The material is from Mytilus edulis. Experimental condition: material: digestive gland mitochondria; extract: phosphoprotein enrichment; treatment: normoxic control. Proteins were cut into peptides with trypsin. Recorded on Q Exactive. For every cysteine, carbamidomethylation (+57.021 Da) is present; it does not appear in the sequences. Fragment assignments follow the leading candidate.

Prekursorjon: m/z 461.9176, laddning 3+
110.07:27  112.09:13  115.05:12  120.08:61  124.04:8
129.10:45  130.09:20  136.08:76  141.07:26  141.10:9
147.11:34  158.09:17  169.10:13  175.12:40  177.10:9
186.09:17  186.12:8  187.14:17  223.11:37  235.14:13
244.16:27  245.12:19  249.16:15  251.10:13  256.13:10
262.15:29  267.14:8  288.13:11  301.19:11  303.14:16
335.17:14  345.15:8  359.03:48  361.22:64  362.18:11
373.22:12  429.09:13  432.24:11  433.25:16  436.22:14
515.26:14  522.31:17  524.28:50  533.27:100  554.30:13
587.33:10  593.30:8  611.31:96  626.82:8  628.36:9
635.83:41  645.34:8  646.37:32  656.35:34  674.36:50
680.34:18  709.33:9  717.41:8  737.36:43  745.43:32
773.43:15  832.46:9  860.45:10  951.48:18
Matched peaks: 175.12 y1 +R | 262.15 y2 +S | 361.22 y3 +V | 524.28 y4 +Y | 611.31 y5 +S | 951.48 y9 | 554.30 y10++ +R | 635.83 y11++ +Y | 433.25 b3 +LYR | 587.33 b5 +PG | 674.36 b6 +S | 773.43 b7 +V | 860.45 b8 +S | 158.09 y1-NH3 | 245.12 y2-NH3 | 593.30 y5-H2O | 626.82 y11-H2O++ | 656.35 b6-H2O | 249.16 a2 | 646.37 a6 | 745.43 a7 | 223.11 internal-SY-CO | 251.10 internal-SY | 112.09 immonium R-NH3 | 136.08 immonium Y
First choice: LYRPGSVSYVSR (0.99)
Elemental formula: C62H98N18O18 | Precursor error: +0.2 ppm | Intensity explained: 50% | Species: Mytilus edulis | Observed mass: 1382.731 Da | Residues the ladder does not order: P4-G5